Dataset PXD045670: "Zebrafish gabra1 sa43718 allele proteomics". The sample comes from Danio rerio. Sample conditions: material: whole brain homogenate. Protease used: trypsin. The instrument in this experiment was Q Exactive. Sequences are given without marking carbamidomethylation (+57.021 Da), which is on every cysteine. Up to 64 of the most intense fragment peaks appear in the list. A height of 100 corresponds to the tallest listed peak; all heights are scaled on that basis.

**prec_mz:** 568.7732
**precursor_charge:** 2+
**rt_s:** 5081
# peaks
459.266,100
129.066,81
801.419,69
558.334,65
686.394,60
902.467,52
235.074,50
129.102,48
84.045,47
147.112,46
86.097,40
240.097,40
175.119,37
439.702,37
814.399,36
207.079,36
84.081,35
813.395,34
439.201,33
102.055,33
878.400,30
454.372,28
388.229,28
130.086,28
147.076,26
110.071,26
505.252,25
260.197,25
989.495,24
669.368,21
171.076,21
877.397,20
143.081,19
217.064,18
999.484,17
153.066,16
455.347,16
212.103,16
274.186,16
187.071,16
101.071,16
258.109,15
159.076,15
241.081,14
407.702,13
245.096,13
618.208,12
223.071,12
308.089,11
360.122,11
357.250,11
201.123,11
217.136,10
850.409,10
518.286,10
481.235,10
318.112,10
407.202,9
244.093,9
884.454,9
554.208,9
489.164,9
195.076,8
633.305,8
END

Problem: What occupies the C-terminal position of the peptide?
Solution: Arginine, symbol R.

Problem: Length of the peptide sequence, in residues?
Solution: It contains 10 residues.

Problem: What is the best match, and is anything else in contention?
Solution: M(ox)STDQVANVR
Probability: 99%

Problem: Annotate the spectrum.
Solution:
imm. Q-NH3	84.045
imm. Q	101.071
b2-CH4SO	171.076
y1	175.119
a2	207.079
b2-H2O	217.064
b2	235.074
y2	274.186
b3-H2O	318.112
y3	388.229
y4	459.266
y5	558.334
y6-NH3	669.368
y6	686.394
y7	801.419
y8-H2O	884.454
y8	902.467
y9	989.495

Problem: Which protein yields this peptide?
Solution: Protein phosphatase 2 (Formerly 2A), regulatory subunit A, beta isoform (ppp2r1bb, Q642H5), residues 528 to 537.